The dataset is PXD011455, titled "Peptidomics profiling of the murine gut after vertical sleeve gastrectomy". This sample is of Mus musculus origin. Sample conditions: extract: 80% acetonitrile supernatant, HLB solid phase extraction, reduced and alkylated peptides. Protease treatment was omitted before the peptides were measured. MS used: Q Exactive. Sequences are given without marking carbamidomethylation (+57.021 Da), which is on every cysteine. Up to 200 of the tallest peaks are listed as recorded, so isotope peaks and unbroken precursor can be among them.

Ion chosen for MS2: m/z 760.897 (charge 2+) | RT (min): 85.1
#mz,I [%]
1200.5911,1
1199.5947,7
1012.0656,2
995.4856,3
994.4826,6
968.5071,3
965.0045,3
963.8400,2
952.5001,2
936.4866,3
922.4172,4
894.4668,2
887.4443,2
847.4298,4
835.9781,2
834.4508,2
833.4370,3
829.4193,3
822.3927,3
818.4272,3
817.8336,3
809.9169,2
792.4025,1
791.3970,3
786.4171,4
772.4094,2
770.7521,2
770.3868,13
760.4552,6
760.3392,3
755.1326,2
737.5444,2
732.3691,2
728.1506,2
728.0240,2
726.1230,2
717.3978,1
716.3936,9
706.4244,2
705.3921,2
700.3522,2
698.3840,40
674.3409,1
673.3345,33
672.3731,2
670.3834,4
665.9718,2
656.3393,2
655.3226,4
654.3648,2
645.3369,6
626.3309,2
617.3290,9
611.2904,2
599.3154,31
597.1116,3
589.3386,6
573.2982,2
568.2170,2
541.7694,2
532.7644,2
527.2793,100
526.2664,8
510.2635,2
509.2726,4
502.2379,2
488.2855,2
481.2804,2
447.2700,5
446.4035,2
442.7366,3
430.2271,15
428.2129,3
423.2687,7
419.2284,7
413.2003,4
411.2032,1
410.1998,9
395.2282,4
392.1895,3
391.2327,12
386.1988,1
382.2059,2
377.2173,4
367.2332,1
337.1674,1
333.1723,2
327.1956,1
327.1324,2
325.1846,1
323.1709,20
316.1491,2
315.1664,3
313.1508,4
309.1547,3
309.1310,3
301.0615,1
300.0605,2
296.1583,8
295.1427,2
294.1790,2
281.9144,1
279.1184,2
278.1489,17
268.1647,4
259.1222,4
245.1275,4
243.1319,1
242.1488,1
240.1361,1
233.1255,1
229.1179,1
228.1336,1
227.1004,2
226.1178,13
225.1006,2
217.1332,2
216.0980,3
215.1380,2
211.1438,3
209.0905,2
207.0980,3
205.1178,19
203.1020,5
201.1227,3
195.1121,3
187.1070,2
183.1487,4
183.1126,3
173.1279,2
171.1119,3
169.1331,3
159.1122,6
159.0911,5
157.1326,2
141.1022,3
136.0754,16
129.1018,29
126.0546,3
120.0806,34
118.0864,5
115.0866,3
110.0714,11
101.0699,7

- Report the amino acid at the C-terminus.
  Valine (V).

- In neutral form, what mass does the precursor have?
  The expression (m/z − 1.00728) × 2 evaluates to 1519.779 Da.

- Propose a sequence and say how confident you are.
  (-17.03)-QPLPPTVMFPPQSV
Confidence: 0.99

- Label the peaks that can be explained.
  m/z 118.09: y1
m/z 205.12: y2
m/z 333.17: y3
m/z 430.23: y4
m/z 527.28: y5
m/z 1199.59: y11
m/z 209.09: b2
m/z 419.23: b4
m/z 617.33: b6
m/z 716.39: b7
m/z 847.43: b8
m/z 994.48: b9
m/z 187.11: y2-H2O
m/z 315.17: y3-H2O
m/z 316.15: y3-NH3
m/z 413.20: y4-NH3
m/z 509.27: y5-H2O
m/z 656.34: y6-H2O
m/z 887.44: y8-NH3
m/z 599.32: b6-H2O
m/z 698.38: b7-H2O
m/z 829.42: b8-H2O
m/z 294.18: a3
m/z 391.23: a4
m/z 173.13: TV-CO internal
m/z 183.11: TV-H2O internal
m/z 183.15: PL-CO internal
m/z 195.11: PP internal
m/z 201.12: TV internal
m/z 211.14: PL internal
m/z 216.10: QS internal
m/z 217.13: FP-CO internal
m/z 226.12: PQ internal
m/z 245.13: FP internal
m/z 278.15: PPT-H2O internal
m/z 296.16: PPT internal
m/z 313.15: PQS internal
m/z 323.17: PPQ internal
m/z 395.23: PPTV internal
m/z 410.20: PPQS internal
m/z 526.27: PPTVM internal
m/z 673.33: PPTVMF internal
m/z 101.07: imm Q
m/z 120.08: imm F
m/z 411.20: PPQS internal iso1
m/z 674.34: PPTVMF internal iso1
m/z 717.40: b7 iso1
m/z 995.49: b9 iso1
m/z 1200.59: y11 iso1

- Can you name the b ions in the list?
  b2, b4, b6, b7, b8 and b9.

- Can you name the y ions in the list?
  y1, y2, y3, y4, y5 and y11.

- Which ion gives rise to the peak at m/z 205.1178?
  m/z 205.1178, ion y2, the last 2 residues (SV), charge 1+.

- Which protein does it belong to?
  Beta-casein (CSN2, P02666, Bos taurus), residues 164 to 177.